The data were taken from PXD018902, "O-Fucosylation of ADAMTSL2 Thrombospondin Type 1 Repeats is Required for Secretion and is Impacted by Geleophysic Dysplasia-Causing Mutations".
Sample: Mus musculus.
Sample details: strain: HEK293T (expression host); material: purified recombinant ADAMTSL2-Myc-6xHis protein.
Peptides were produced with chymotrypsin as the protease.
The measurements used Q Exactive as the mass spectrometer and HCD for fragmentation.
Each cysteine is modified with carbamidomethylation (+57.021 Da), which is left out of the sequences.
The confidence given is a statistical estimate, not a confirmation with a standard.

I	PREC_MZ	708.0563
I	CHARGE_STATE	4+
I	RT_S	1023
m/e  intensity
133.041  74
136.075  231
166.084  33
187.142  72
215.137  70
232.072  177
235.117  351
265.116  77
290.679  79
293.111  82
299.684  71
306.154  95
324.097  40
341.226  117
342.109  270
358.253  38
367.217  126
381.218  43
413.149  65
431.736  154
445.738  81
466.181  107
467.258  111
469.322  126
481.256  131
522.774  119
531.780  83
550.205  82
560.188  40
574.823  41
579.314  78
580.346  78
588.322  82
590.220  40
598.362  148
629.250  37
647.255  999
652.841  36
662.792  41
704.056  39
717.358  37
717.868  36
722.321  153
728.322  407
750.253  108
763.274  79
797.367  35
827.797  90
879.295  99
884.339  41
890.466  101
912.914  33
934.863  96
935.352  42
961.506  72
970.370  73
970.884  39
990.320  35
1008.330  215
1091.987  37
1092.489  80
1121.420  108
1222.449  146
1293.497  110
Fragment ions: 133.041 -> imm(C(cam)); 136.075 -> imm(Y); 187.142 -> int TL-CO; 215.137 -> int TL; 232.072 -> int CA; 235.117 -> int PH; 265.116 -> int EY-CO; 290.679 -> b5-H2O^2+; 293.111 -> int EY; 299.684 -> b5^2+; 306.154 -> int PHA; 324.097 -> y2-H2O; 341.226 -> b3; 342.109 -> y2; 381.218 -> b6^2+; 413.149 -> y3; 445.738 -> b7^2+; 466.181 -> int PHAC; 469.322 -> b4; 481.256 -> b8^2+; 522.774 -> b9-H2O^2+; 531.780 -> b9^2+; 550.205 -> y4; 579.314 -> b10-H2O^2+; 580.346 -> b5-H2O; 588.322 -> b10^2+; 598.362 -> b5; 647.255 -> y5; 652.841 -> b11^2+; 717.358 -> b12^2+; 728.322 -> b18^3+; 763.274 -> y12^2+; 797.367 -> b13^2+; 827.797 -> y13^2+; 884.339 -> y14^2+; 890.466 -> b7; 912.914 -> b15^2+; 934.863 -> y15^2+; 961.506 -> b8; 970.370 -> y16^2+; 1091.987 -> b18^2+; 1092.489 -> b18^2+ 13C
Proposed peptides:
- RLAKEYEATLEECCAKDDPHACY 99%
Matched intensity: 75%; Bond coverage: 16 of 22; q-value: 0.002; Protein match: Albumin (ALB, P02769); Order taken from the database: R1-A3, C14-A15, K16-D18, C22-Y23